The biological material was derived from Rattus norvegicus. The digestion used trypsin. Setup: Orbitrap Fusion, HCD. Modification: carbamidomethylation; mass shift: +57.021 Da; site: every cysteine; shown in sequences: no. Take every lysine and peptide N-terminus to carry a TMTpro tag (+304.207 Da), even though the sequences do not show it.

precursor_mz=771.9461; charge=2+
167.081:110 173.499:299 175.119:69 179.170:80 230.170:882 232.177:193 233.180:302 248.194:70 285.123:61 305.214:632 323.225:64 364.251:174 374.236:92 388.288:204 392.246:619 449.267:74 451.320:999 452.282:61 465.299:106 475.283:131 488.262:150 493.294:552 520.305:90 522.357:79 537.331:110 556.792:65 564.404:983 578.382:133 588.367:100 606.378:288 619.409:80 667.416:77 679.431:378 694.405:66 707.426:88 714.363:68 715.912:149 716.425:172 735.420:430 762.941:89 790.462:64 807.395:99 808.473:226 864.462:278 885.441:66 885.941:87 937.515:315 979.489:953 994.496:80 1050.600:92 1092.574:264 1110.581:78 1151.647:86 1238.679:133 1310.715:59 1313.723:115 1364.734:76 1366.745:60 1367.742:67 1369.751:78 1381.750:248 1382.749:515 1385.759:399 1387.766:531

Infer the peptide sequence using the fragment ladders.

Precursor (2+) at m/z 771.9461: neutral mass 1541.878 Da.

y ladder from the C-terminus, baseline water + proton = 19.018:
y1 451.320: +432.302 = K(+304.21)
y2 564.404: +113.084 = L/I
y3 679.431: +115.027 = D
y4 808.473: +129.042 = E
y5 937.515: +129.042 = E
y6 1050.600: +113.085 = L/I
y7 1151.647: +101.047 = T
Gap from the last y ion to MH+: 391.24 = S with the terminal +304.21

Series: b; read from: N-terminus; start: a proton (1.007):
b1 392.246: +391.239 = S with the terminal +304.21
b2 493.294: +101.048 = T
b3 606.378: +113.084 = L/I
b4 735.420: +129.042 = E
b5 864.462: +129.042 = E
b6 979.489: +115.027 = D
b7 1092.574: +113.085 = L/I
(MH+ - H2O) less the final b ion: 432.30 = K(+304.21)

Peptide matched to the spectrum: STIEEDLK, computed mass 1541.880 Da. The steps do not tell L from I, so the letters chosen there are not shown by the ladders.

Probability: 99%
Peak identities: {"451.320": "y1 +K", "564.404": "y2 +L", "679.431": "y3 +D", "808.473": "y4 +E", "937.515": "y5 +E", "1050.600": "y6 +I", "1151.647": "y7 +T", "392.246": "b1 +S", "493.294": "b2 +T", "606.378": "b3 +I", "735.420": "b4 +E", "864.462": "b5 +E", "979.489": "b6 +D", "1092.574": "b7 +L", "790.462": "y4-H2O", "475.283": "b2-H2O", "588.367": "b3-H2O", "364.251": "a1", "465.299": "a2", "578.382": "a3", "707.426": "a4", "762.941": "parent-H2O 2+", "305.214": "cleaved tag"}